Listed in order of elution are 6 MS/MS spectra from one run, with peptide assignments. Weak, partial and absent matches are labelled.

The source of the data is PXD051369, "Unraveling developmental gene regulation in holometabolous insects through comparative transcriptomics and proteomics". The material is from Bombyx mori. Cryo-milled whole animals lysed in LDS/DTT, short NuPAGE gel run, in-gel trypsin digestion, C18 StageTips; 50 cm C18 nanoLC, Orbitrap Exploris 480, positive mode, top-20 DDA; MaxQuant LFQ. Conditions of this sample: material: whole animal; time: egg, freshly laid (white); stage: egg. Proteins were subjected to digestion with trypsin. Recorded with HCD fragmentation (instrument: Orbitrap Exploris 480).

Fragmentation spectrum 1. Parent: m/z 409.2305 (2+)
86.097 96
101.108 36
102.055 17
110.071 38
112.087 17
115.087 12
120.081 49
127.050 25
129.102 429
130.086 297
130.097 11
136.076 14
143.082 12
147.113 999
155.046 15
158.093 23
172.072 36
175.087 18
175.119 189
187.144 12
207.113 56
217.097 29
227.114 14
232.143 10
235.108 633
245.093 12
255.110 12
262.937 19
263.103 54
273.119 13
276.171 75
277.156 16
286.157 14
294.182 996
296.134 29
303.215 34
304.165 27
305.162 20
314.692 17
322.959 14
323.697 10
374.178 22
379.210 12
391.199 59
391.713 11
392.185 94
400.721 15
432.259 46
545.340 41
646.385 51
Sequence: GNTLEKR, 75%
Labelled peaks:
86.097 96 L/I immonium
101.108 36 K immonium
102.055 17 E immonium
110.071 38 ?
112.087 17 R-NH3 immonium
115.087 12 ?
120.081 49 ?
127.050 25 ?
129.102 429 ?
130.086 297 ?
130.097 11 ?
136.076 14 ?
143.082 12 ?
147.113 999 ?
155.046 15 b2-NH3
158.093 23 y1-NH3
172.072 36 b2
175.087 18 ?
175.119 189 y1
187.144 12 ?
207.113 56 ?
217.097 29 ?
227.114 14 ?
232.143 10 ?
235.108 633 ?
245.093 12 ?
255.110 12 b3-H2O
262.937 19 ?
263.103 54 ?
273.119 13 b3
276.171 75 ?
277.156 16 ?
286.157 14 ?
294.182 996 ?
296.134 29 ?
303.215 34 y2
304.165 27 ?
305.162 20 ?
314.692 17 y5-H2O(2+)
322.959 14 ?
323.697 10 y5(2+)
374.178 22 ?
379.210 12 ?
391.199 59 ?
391.713 11 ?
392.185 94 ?
400.721 15 precursor-NH3(2+)
432.259 46 y3
545.340 41 y4
646.385 51 y5

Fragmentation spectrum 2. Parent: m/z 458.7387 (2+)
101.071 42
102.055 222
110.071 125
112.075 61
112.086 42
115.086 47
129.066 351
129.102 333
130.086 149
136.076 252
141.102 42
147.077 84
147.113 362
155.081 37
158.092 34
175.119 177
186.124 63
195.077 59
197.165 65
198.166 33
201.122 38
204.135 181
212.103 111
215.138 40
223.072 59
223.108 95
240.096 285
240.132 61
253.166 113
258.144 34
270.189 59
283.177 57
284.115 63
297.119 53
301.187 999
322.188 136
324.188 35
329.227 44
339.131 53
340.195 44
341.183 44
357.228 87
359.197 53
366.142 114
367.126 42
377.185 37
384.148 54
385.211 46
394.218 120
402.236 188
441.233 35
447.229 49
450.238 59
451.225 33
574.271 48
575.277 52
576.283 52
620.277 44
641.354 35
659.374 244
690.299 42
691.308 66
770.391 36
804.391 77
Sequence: EQGSLTPGK, 95%
Formula: C38H65N11O15; From protein: Uncharacterized protein (101737963, A0A8R2ANB9)
Labelled peaks:
101.071 42 Q immonium
102.055 222 a1
110.071 125 ?
112.075 61 ?
112.086 42 ?
115.086 47 ?
129.066 351 ?
129.102 333 y1-H2O
130.086 149 y1-NH3
136.076 252 ?
141.102 42 ?
147.077 84 ?
147.113 362 y1
155.081 37 PG internal
158.092 34 ?
175.119 177 ?
186.124 63 y2-H2O
195.077 59 ?
197.165 65 ?
198.166 33 ?
201.122 38 SL internal
204.135 181 y2
212.103 111 ?
215.138 40 LT internal
223.072 59 ?
223.108 95 ?
240.096 285 b2-H2O
240.132 61 GSL-H2O internal
253.166 113 ?
258.144 34 GSL internal
270.189 59 ?
283.177 57 y3-H2O
284.115 63 ?
297.119 53 b3-H2O
301.187 999 y3
322.188 136 ?
324.188 35 ?
329.227 44 ?
339.131 53 ?
340.195 44 ?
341.183 44 ?
357.228 87 ?
359.197 53 ?
366.142 114 ?
367.126 42 ?
377.185 37 ?
384.148 54 b4-H2O
385.211 46 y4-NH3
394.218 120 y8(2+)
402.236 188 y4
441.233 35 ?
447.229 49 ?
450.238 59 ?
451.225 33 ?
574.271 48 ?
575.277 52 ?
576.283 52 ?
620.277 44 ?
641.354 35 ?
659.374 244 y7
690.299 42 ?
691.308 66 ?
770.391 36 ?
804.391 77 ?

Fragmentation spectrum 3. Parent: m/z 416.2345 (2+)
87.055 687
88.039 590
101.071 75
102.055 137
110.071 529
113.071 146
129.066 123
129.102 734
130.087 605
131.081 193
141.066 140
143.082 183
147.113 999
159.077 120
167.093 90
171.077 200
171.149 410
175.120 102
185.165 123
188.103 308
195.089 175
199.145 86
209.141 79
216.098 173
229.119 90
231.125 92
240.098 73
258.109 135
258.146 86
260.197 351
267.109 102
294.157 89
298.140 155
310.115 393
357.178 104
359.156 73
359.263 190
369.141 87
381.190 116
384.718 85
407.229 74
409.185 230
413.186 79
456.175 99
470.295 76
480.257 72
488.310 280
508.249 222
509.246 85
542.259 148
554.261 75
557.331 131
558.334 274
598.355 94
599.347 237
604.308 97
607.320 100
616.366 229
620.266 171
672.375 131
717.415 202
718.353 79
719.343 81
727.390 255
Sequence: NTQEVIK, 98%
Formula: C35H62N10O13
Labelled peaks:
87.055 687 a1
88.039 590 ?
101.071 75 Q immonium
102.055 137 E immonium
110.071 529 ?
113.071 146 ?
129.066 123 ?
129.102 734 y1-H2O
130.087 605 y1-NH3
131.081 193 ?
141.066 140 ?
143.082 183 ?
147.113 999 y1
159.077 120 ?
167.093 90 ?
171.077 200 ?
171.149 410 ?
175.120 102 ?
185.165 123 ?
188.103 308 a2
195.089 175 ?
199.145 86 ?
209.141 79 ?
216.098 173 b2
229.119 90 ?
231.125 92 ?
240.098 73 ?
258.109 135 ?
258.146 86 ?
260.197 351 y2
267.109 102 ?
294.157 89 ?
298.140 155 ?
310.115 393 ?
357.178 104 QEV internal
359.156 73 TQE internal
359.263 190 y3
369.141 87 ?
381.190 116 ?
384.718 85 ?
407.229 74 precursor-H2O(2+)
409.185 230 ?
413.186 79 ?
456.175 99 b4-NH3
470.295 76 y4-H2O
480.257 72 ?
488.310 280 y4
508.249 222 ?
509.246 85 ?
542.259 148 ?
554.261 75 b5-H2O
557.331 131 ?
558.334 274 ?
598.355 94 y5-H2O
599.347 237 y5-NH3
604.308 97 ?
607.320 100 ?
616.366 229 y5
620.266 171 ?
672.375 131 ?
717.415 202 y6
718.353 79 ?
719.343 81 ?
727.390 255 ?

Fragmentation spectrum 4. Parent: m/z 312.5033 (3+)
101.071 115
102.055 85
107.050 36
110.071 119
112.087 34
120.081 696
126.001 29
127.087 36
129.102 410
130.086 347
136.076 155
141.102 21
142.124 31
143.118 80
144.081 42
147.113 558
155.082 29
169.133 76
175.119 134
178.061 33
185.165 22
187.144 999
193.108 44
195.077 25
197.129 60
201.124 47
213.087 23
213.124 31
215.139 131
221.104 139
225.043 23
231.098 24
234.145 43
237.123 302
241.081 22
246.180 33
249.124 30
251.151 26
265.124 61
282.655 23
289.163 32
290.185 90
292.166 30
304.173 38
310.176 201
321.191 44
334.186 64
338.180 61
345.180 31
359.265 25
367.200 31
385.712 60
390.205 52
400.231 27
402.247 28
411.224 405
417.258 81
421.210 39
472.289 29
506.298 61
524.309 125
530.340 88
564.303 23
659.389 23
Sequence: no reliable match

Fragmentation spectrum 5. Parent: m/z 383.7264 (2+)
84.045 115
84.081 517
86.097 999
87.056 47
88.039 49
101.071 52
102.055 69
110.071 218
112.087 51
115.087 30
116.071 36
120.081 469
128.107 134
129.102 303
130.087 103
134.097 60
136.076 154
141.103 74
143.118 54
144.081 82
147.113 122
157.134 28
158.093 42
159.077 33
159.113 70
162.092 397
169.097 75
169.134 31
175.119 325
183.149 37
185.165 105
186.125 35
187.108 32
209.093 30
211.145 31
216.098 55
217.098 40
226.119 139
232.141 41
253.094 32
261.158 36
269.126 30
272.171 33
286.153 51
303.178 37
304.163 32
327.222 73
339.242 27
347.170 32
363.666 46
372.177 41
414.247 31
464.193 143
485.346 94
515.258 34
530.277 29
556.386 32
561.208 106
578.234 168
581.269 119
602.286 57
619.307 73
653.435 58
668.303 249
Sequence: not identified

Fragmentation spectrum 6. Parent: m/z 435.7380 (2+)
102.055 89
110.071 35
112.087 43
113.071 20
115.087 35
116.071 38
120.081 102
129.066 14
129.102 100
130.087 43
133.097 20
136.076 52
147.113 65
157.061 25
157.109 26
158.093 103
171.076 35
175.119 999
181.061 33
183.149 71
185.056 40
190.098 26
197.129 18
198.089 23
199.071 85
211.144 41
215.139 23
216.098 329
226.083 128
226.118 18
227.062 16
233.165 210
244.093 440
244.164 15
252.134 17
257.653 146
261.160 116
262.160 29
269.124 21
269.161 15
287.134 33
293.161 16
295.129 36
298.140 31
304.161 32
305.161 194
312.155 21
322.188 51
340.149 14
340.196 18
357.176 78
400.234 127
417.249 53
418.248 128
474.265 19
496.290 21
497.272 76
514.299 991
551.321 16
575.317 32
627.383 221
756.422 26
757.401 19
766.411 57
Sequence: NEIPIER, 95%
Formula: C37H63N11O13; From protein: Ribosome maturation protein SBDS (101735480, A0A8R1WMR5)
Labelled peaks:
102.055 89 E immonium
110.071 35 ?
112.087 43 R-NH3 immonium
113.071 20 ?
115.087 35 ?
116.071 38 ?
120.081 102 ?
129.066 14 ?
129.102 100 ?
130.087 43 ?
133.097 20 ?
136.076 52 ?
147.113 65 ?
157.061 25 ?
157.109 26 y1-H2O
158.093 103 y1-NH3
171.076 35 ?
175.119 999 y1
181.061 33 ?
183.149 71 IP-CO internal
185.056 40 ?
190.098 26 ?
197.129 18 ?
198.089 23 ?
199.071 85 ?
211.144 41 IP internal
215.139 23 ?
216.098 329 a2
226.083 128 b2-H2O
226.118 18 ?
227.062 16 ?
233.165 210 ?
244.093 440 b2
244.164 15 ?
252.134 17 ?
257.653 146 y4(2+)
261.160 116 ?
262.160 29 ?
269.124 21 ?
269.161 15 ?
287.134 33 y2-NH3
293.161 16 ?
295.129 36 ?
298.140 31 ?
304.161 32 y2
305.161 194 ?
312.155 21 ?
322.188 51 ?
340.149 14 b3-NH3
340.196 18 ?
357.176 78 b3
400.234 127 ?
417.249 53 y3
418.248 128 ?
474.265 19 ?
496.290 21 y4-H2O
497.272 76 y4-NH3
514.299 991 y4
551.321 16 ?
575.317 32 ?
627.383 221 y5
756.422 26 y6
757.401 19 ?
766.411 57 ?